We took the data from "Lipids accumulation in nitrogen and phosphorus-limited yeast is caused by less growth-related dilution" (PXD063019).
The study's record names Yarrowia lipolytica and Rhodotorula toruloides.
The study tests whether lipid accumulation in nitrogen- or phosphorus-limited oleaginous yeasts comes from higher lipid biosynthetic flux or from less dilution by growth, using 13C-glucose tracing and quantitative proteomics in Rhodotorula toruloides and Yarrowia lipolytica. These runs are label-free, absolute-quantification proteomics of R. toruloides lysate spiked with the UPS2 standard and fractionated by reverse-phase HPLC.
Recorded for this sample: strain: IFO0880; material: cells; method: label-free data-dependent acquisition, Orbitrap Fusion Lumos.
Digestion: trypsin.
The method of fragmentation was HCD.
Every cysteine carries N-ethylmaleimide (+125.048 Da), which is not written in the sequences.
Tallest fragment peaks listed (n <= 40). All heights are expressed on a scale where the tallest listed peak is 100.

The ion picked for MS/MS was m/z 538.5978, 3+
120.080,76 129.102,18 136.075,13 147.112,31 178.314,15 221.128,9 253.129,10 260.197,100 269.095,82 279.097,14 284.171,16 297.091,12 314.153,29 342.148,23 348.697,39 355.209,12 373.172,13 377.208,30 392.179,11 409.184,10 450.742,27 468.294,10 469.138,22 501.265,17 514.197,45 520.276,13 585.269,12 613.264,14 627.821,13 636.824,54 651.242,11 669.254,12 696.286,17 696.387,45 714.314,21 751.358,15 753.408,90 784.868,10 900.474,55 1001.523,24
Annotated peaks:
753.408 y7
120.080 imm. F
900.474 y8
636.824 y12^2
514.197 b4
696.387 y6
348.697 y6^2
147.112 y1
377.208 y7^2
314.153 a2
450.742 y8^2
1001.523 y9
342.148 b2
714.314 b6
129.102 y1-H2O
501.265 y9^2
284.171 y2
613.264 b5
373.172 int. GDVT
627.821 y12-H2O^2
585.269 a5
355.209 y3
468.294 y4
Suggested sequence: CIGDVTFGPMLAHK
Match probability: 0.99
Monoisotopic mass: 1612.7742 Da | Backbone bonds with an ion: 10 of 13 | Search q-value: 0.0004 | Residues the ladder does not order: C1-I2, G3-D4, P9-M10